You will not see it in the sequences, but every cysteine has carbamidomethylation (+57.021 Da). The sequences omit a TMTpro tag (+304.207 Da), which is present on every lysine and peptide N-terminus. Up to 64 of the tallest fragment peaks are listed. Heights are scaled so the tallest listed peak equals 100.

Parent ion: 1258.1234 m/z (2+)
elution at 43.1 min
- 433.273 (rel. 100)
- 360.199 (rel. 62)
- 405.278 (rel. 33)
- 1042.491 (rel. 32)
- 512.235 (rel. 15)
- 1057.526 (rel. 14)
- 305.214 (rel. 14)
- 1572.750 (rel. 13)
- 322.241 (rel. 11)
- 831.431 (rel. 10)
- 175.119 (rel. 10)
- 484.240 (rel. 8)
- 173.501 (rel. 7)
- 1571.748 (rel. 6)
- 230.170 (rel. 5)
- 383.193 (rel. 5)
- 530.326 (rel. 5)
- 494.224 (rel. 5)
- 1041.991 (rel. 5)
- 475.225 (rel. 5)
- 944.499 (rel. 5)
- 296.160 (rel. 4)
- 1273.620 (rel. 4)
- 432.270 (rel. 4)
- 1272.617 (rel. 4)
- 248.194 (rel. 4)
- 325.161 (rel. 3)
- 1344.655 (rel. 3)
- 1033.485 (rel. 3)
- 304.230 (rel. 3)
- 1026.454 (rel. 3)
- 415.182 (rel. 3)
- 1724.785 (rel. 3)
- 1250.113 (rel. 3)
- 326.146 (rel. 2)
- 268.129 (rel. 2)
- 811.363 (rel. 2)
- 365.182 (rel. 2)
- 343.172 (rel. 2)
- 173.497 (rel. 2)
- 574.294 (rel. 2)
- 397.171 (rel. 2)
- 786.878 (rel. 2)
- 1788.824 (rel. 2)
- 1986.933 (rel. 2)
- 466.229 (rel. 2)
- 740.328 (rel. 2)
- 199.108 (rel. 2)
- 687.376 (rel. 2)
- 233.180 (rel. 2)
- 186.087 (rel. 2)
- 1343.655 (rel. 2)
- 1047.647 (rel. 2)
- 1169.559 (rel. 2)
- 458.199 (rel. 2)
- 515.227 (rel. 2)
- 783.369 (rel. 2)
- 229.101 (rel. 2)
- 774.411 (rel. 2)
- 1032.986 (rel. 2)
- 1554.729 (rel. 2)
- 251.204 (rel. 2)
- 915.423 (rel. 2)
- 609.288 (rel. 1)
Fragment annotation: y1 +R at 175.12, y3 +GQ at 360.20, y4 +D at 475.23, y5 +V at 574.29, y6 +L at 687.38, y7 +S at 774.41, y8 +G at 831.43, y10 +PE at 1057.53, y12 +SQ at 1272.62, y13 +A at 1343.66, y15 +PM at 1571.75, y20^2 at 1041.99, b1 +Q at 433.27, b2 +P at 530.33, b6 at 944.50, y3-NH3 at 343.17, y4-NH3 at 458.20, y15-NH3 at 1554.73, y20-H2O^2 at 1032.99, y20-NH3^2 at 1033.49, a1 at 405.28, int(GQ) at 186.09, int(PT) at 199.11, int(PM) at 229.10, int(PPT) at 296.16, int(PPTS) at 383.19, int(PTSE) at 415.18, int(PEGSL) at 484.24, int(PPTSE) at 512.24, int(PMASQ) at 515.23, int(PPTSEP) at 609.29, intact tag at 305.21, y12 isotope at 1273.62
Leading candidate: QPPTSEPMASQPEGSLVDGQR
Confidence: confident, 99%
Lower-ranked matches: none found
Mods: only the fixed ones | Molecular formula: C99[13C]7H172N28[15N]2O38S | Share of listed intensity explained: 72% | Bonds covered: 13 of 20 | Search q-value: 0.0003 | From protein: Spectrin beta chain, non-erythrocytic 2 (Sptbn2, Q9QWN8) | Residues: 2097-2117 | Protein's organism: Rattus norvegicus | Neutral mass: 2514.232 Da | Stretches of unproven order: P3-E6, P7-M8, S10-Q11, P12-E13, G19-Q20

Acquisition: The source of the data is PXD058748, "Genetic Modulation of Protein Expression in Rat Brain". The analysed material came from Rattus norvegicus. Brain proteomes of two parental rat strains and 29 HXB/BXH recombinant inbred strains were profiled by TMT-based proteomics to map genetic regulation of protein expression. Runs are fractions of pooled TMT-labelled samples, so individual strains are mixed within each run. Experimental condition: material: whole brain. Digestion was done with trypsin. Measured on Orbitrap Fusion (HCD).